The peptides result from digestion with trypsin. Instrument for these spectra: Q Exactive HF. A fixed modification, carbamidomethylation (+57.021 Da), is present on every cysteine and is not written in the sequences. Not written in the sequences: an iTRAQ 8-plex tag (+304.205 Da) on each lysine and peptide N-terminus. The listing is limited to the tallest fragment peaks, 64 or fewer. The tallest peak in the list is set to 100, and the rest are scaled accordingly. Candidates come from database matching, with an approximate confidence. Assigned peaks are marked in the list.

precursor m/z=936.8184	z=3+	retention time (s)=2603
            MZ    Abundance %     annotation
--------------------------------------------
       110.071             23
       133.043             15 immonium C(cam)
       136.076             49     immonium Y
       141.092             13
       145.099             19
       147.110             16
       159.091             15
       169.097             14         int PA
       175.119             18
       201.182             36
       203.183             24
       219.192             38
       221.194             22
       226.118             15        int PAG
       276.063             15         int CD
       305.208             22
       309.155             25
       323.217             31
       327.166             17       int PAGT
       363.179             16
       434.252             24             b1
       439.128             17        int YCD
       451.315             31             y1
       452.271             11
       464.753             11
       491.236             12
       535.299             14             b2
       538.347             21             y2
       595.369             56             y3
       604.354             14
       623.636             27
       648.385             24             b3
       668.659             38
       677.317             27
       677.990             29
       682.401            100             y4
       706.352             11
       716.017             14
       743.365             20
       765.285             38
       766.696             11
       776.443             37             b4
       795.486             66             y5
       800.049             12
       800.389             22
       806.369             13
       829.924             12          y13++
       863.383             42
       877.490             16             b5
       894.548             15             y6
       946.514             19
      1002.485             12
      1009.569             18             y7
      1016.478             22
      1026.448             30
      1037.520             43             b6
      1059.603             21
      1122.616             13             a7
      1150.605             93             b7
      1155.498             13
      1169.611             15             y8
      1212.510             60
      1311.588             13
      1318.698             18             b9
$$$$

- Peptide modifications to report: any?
  No, there is none to report.

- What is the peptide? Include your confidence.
    ETLQTCLPAGTYCDVISGSK [near certain, 99%]

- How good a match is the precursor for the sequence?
  Theoretical m/z 936.8171; mass error +1.4 ppm.

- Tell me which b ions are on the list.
  b1, b2, b3, b4, b5, b6, b7 and b9.

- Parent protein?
  alpha-amylase (C7M84_003333, A0A3R7PV51), residues 456 to 475 (shared; other genes: 5).

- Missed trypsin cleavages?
  None.